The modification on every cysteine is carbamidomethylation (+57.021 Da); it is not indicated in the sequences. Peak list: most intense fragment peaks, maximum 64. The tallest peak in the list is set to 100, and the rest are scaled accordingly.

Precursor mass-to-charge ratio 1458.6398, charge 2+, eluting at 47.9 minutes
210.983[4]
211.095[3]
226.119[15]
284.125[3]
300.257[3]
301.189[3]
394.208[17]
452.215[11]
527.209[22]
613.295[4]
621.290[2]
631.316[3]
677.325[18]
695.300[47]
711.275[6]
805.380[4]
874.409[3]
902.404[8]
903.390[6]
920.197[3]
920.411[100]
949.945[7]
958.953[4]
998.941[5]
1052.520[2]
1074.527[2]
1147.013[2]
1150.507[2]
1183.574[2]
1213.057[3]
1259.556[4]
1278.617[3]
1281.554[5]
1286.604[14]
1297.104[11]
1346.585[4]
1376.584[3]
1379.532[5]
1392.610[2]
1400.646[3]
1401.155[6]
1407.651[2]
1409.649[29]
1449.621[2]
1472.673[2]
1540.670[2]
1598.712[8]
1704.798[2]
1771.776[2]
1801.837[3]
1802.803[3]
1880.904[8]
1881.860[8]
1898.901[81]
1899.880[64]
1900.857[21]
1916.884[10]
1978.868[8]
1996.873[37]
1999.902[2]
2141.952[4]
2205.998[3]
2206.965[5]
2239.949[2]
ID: PQPAPADGADPPPAEEPEARPDGEGS(ph)PGK [0.90]
Modifications: phosphorylation on S26 | Theoretical neutral mass: 2915.2611 Da | Matched intensity: 64% | Cleavages seen: 9 of 28 | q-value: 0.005 | Residues the ladder does not order: P1-Q2, P3-A4, P5-D7, G8-A9, P11-E16, P17-E18, A19-D22, G23-S26, P27-K29
Fragment annotation: {"b10+": 920.411, "y19-H3PO4+": 1898.901, "y19+": 1996.873, "parent-H3PO4++": 1409.649, "int. PADGAD": 527.209, "b7+": 677.325, "b4+": 394.208, "b2+": 226.119, "y27-H3PO4++": 1297.104, "int. PAPAD": 452.215, "b10-H2O+": 902.404, "y19-H2O+": 1978.868, "y19-H3PO4++": 949.945, "b10-NH3+": 903.390, "y7+": 711.275, "y19++": 998.941, "b26-H3PO4++": 1259.556, "y22-H3PO4+": 2141.952, "b9+": 805.380, "y7-H3PO4+": 613.295, "y13+": 1376.584, "int. PAD": 284.125, "y3+": 301.189, "y13-H3PO4+": 1278.617, "b22+": 2205.998, "y25-H3PO4++": 1213.057, "y18-H3PO4+": 1801.837, "y11+": 1150.507, "y17-H3PO4+": 1704.798, "int. PPPAEE": 621.290, "y22+": 2239.949, "b16+": 1540.670, "parent-H2O++": 1449.621, "y14-H3PO4+": 1407.651, "y11-H3PO4+": 1052.520}

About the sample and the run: This sample is of Homo sapiens origin. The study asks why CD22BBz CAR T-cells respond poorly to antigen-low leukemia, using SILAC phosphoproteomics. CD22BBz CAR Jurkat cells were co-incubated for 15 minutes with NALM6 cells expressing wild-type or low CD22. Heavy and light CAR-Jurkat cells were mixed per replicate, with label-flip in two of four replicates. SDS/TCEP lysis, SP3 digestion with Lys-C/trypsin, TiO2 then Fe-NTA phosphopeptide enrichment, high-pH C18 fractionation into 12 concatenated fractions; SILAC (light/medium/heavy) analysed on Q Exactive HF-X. Sample conditions: strain: Jurkat (CD22BBz CAR clone) co-incubated with NALM6; material: cells; time: 15 min co-incubation; extract: phosphopeptides (TiO2 and Fe-NTA enrichment); fraction: high pH fraction 5. Digestion protease: trypsin. Instrument: Q Exactive HF-X, HCD.